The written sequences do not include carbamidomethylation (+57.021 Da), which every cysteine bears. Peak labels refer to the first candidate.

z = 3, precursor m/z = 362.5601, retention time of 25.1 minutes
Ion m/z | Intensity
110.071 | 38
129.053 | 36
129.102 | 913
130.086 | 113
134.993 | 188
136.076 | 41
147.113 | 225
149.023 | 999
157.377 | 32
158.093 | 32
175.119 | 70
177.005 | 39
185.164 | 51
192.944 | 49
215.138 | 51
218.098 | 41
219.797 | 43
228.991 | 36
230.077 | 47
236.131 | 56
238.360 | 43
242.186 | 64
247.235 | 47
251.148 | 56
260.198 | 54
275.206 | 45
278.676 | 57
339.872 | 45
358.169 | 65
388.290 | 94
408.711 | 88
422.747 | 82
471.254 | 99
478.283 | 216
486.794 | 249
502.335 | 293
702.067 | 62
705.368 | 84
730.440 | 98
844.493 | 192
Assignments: no ion series assigned
ID: no confident match

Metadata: Organism(s): Homo sapiens. Spectra were acquired by HCD fragmentation.